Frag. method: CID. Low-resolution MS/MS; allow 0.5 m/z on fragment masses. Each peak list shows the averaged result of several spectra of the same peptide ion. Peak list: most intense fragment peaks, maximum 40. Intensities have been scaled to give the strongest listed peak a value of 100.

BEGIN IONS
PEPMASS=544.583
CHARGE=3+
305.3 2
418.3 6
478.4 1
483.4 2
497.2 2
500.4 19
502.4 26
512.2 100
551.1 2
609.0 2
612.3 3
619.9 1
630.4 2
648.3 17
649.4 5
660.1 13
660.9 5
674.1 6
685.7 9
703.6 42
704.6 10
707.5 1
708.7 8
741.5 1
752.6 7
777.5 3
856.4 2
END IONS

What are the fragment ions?
305.3 y(3) | 418.3 y(4) | 497.2 b(4)-17 | 502.4 y(9)^2 | 512.2 p-98^3 | 612.3 b(5)-17 | 648.3 y(6) | 649.4 y(6) M+1 | 660.1 y(12)-98^2 | 703.6 y(13)-98^2 | 708.7 y(12)^2 | 752.6 y(13)^2 | 856.4 b(7)

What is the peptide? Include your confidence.
KSS[Phospho]MDNIKDDITGK - 0.85; KS[Phospho]SMDNIKDDITGK - 0.10
The site of the modification is ambiguous.

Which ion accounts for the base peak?
The ion at m/z 512.2 is p-98^3, corresponding to the whole peptide after loss of phosphoric acid.

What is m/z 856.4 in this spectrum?
The peak at m/z 856.4 is the ion b(7), which here means the first 7 residues (KSSMDNI), charge 1+.